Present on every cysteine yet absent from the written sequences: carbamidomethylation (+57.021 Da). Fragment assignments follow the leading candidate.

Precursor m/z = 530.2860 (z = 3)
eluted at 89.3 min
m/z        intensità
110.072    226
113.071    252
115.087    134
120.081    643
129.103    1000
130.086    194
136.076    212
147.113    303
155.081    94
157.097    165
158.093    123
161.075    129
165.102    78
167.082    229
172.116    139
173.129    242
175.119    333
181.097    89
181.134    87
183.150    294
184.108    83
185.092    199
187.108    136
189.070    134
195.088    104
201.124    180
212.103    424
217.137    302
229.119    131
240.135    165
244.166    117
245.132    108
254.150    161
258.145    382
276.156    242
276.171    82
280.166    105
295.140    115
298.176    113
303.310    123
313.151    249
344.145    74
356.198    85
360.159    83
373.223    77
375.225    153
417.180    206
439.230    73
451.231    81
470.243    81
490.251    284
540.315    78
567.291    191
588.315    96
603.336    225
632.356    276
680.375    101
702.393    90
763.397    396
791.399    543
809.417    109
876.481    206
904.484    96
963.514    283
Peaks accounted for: 147.113 is y1+ +K, 276.156 is y2+ +E, 375.225 is y3+ +V, 490.251 is y4+ +D, 603.336 is y5+ +L, 791.399 is y7+ +GM, 904.484 is y8+ +I, 276.171 is b2+ +FK, 373.223 is b3+ +P, 588.315 is b5+ +NT, 129.103 is y1-H2O+, 130.086 is y1-NH3+, 258.145 is y2-H2O+, 356.198 is b3-NH3+, 470.243 is b4-NH3+, 295.140 is int. PNT-H2O, 313.151 is int. PNT, 344.145 is int. DVE, 360.159 is int. MLD, 417.180 is int. GMLD, 120.081 is immonium F
Sequences that fit:
1. FKPNTPIGMLDVEK (0.99)
PTMs: none | Formula: C72H117N17O21S | Explained intensity: 42% | Source protein: Cordon-bleu protein-like 1 (Cobll1, Q3UMF0) | Residues: 156-169 | Organism: Mus musculus | Observed mass: 1587.836 Da

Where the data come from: Source organism: Mus musculus. Sample conditions: strain: C57BL/6J; material: isolated lung alveolar type 2 cells; genotype: Sftpc I73T knock-in with Emc3 deletion in AT2 cells (I73T/CreERT;Emc3 flox/flox). The sample was digested using trypsin. Precursors were fragmented using HCD; instrument: Q Exactive HF.